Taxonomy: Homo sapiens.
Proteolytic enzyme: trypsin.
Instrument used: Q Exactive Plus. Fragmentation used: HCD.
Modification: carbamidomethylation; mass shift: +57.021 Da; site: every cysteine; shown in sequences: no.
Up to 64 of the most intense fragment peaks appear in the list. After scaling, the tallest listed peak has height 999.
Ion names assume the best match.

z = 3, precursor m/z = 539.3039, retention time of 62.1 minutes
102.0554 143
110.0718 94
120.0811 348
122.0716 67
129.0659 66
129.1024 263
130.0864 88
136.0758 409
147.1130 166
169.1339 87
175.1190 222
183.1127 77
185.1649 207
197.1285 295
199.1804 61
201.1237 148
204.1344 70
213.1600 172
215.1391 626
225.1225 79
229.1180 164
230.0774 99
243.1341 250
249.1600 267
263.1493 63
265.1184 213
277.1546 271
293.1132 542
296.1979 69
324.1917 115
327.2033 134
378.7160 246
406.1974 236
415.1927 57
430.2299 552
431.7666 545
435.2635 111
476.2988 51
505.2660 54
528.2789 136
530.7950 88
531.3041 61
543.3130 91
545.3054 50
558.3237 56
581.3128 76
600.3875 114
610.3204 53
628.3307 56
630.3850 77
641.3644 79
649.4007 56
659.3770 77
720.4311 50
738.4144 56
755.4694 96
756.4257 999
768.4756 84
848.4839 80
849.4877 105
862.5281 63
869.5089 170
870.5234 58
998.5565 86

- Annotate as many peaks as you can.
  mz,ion
102.0554,a1
129.1024,y1-18
130.0864,y1-17
136.0758,imm(Y)
147.1130,y1
185.1649,LV-28 internal
213.1600,LV internal
215.1391,a2
225.1225,b2-18
243.1341,b2
249.1600,LY-28 internal
265.1184,YE-28 internal
277.1546,LY internal
293.1132,YE internal
324.1917,b3-18
327.2033,PTK internal
378.7160,y7^2+
406.1974,LYE internal
430.2299,y4
435.2635,y8^2+
505.2660,VLYE internal
558.3237,y5
581.3128,y10^2+
610.3204,PTKPGE internal
641.3644,y6-18
659.3770,y6
738.4144,y7-18
756.4257,y7
869.5089,y8
998.5565,y9

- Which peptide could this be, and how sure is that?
  #1 ELVLYEIPTKPGEK: 99%

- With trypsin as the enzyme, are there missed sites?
  Missed cleavages: none.